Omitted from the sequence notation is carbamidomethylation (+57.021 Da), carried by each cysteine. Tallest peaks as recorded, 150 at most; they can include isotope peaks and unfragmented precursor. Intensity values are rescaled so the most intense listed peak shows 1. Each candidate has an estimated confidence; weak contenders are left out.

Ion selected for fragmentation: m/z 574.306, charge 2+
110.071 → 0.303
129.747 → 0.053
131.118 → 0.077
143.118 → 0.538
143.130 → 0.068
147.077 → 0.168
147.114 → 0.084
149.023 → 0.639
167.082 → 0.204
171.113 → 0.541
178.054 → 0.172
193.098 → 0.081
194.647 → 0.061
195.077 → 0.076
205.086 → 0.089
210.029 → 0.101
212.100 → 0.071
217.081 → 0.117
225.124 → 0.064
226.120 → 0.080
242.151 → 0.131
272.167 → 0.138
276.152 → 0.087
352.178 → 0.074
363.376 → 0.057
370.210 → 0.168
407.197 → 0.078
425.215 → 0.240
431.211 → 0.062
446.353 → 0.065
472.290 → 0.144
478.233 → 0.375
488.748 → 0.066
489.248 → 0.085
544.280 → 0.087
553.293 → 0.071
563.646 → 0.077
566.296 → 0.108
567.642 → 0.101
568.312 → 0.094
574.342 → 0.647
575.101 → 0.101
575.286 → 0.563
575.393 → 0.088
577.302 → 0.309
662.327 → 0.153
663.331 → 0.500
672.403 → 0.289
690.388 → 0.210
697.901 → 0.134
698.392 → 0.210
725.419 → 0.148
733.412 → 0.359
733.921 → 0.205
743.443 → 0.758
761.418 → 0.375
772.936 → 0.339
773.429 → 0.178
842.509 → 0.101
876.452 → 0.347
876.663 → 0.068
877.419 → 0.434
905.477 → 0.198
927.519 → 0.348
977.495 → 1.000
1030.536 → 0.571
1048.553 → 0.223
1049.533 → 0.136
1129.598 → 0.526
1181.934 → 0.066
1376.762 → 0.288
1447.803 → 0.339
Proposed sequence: VATDALVAMEK
Estimated confidence: very high
Elemental formula: C49H86N12O17S; Calculated mass: 1146.5955 Da; Intensity explained: 30%; Bonds covered: 10 of 10; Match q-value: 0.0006; Taxon: Homo sapiens; Termini: one end was not made by the enzyme; Order not shown by the fragments: none
Fragment assignments: 143.118 [a2] | 147.114 [y1] | 171.113 [b2] | 276.152 [y2] | 407.197 [y3] | 478.233 [y4] | 489.248 [y9 2+] | 553.293 [b6-H2O] | 577.302 [y5] | 690.388 [y6] | 761.418 [y7] | 876.452 [y8] | 977.495 [y9] | 1030.536 [y10-H2O] | 1048.553 [y10]

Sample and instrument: Sample from Homo sapiens. Conditions of this sample: strain: HEK293T; material: cell lysate immunoprecipitate; genotype: overexpression of tagged ZMYND8, ubiquitin and SPOP. The enzyme used for digestion was trypsin. Spectrometer: LTQ Orbitrap Elite. Fragment m/z values are singly charged equivalents where a charge could be assigned, and as recorded otherwise.